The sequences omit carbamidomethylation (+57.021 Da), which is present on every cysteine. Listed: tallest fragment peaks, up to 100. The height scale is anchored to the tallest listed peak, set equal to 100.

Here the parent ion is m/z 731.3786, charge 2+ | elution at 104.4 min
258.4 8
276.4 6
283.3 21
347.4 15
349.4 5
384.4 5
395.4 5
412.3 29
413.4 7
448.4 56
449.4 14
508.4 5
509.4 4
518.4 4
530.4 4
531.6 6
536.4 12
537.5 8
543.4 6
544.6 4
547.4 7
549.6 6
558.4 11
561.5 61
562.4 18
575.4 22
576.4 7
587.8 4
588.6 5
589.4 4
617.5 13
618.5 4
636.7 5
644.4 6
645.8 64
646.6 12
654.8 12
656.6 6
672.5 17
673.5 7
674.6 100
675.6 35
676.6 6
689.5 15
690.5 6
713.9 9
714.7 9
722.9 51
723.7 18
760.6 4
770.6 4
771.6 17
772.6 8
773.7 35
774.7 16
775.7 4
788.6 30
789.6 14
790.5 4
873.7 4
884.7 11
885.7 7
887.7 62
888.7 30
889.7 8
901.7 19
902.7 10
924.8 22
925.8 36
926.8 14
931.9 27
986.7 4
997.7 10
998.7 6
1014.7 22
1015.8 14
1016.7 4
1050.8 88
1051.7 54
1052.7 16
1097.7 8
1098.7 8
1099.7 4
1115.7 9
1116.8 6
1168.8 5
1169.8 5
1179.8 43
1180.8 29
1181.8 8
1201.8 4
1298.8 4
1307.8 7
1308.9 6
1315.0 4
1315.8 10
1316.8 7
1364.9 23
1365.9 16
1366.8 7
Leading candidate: PGQEYNVLLTAEK
Est. probability: 90%
Also possible: -
Modified residues: none
Formula: C65H104N16O22
Monoisotopic mass: 1460.7511 Da
Precursor mass error: -5.8 ppm
Share of listed intensity explained: 76%
Protein match: Tenascin (TNC, P24821)
Residues: 1045-1057
Precursor neutral mass: 1460.743 Da
Stretches of unproven order: none
Ions assigned: y(2)-H2O = 258.4, y(2) = 276.4, b(3) = 283.3, y(3) = 347.4, a(4) = 384.4, b(4)-NH3 = 395.4, b(4) = 412.3, b(4)+i = 413.4, y(4) = 448.4, y(4)+i = 449.4, y(5)-H2O = 543.4, a(5) = 547.4, b(5)-NH3 = 558.4, y(5) = 561.5, y(5)+i = 562.4, b(5) = 575.4, b(5)+i = 576.4, y(11)^2 = 654.8, y(6)-H2O = 656.6, b(6)-NH3 = 672.5, b(6)-NH3+i = 673.5, y(6) = 674.6, y(6)+i = 675.6, b(6) = 689.5, b(6)+i = 690.5, prec-H2O^2 = 722.9, a(7) = 760.6, b(7)-H2O = 770.6, b(7)-NH3 = 771.6, b(7)-NH3+i = 772.6, y(7) = 773.7, y(7)+i = 774.7, b(7) = 788.6, b(7)+i = 789.6, a(8) = 873.7, b(8)-NH3 = 884.7, b(8)-NH3+i = 885.7, y(8) = 887.7, y(8)+i = 888.7, b(8) = 901.7, b(8)+i = 902.7, a(9) = 986.7, b(9)-NH3 = 997.7, b(9)-NH3+i = 998.7, b(9) = 1014.7, b(9)+i = 1015.8, y(9) = 1050.8, y(9)+i = 1051.7, b(10)-H2O = 1097.7, b(10)-NH3 = 1098.7, b(10)-NH3+i = 1099.7, b(10) = 1115.7, b(10)+i = 1116.8, b(11)-H2O = 1168.8, y(10) = 1179.8, y(10)+i = 1180.8, b(12)-NH3 = 1298.8, y(11) = 1307.8, y(11)+i = 1308.9, b(12) = 1315.8, b(12)+i = 1316.8, y(12) = 1364.9, y(12)+i = 1365.9

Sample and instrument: This one is from Homo sapiens. Sample details: material: carotid atherosclerotic plaque tissue; clinical group: carotid atherosclerosis; method: SDS-PAGE in-gel tryptic digest, label-free LC-MS/MS; fraction: gel band 2. The proteins were cleaved with trypsin. Fragmentation was done with CID. Low-resolution MS/MS; allow 0.5 m/z on fragment masses.